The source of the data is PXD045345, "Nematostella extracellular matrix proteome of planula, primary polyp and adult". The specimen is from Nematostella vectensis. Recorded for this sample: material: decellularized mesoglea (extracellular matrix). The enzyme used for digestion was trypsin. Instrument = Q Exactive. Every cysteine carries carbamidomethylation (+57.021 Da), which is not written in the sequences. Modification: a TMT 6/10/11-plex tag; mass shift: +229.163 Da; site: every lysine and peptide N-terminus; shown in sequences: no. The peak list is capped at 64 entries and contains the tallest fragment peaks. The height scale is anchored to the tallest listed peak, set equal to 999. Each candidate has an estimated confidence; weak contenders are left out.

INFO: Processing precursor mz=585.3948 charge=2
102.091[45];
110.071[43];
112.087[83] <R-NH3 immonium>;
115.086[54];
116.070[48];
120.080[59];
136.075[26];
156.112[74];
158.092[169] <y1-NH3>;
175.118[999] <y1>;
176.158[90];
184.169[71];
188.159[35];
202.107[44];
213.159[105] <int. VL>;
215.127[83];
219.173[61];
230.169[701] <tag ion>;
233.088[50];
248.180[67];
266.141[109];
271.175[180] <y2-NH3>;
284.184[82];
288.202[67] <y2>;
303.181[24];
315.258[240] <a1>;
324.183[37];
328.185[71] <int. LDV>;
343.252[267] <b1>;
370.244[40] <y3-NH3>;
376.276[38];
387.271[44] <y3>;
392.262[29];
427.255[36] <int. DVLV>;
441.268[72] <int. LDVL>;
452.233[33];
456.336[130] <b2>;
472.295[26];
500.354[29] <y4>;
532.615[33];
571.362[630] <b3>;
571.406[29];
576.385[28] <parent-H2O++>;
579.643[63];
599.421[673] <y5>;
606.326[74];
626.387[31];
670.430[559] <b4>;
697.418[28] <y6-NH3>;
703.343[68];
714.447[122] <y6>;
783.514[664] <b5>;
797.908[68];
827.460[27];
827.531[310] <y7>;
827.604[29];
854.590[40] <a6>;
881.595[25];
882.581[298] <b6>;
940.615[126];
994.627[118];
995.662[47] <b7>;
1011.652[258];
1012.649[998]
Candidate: ILDVLVLR (prob. 0.99)
Theoretical neutral mass: 1168.7746 Da | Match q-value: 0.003 | Observed mass: 1168.775 Da | Residues the ladder does not order: none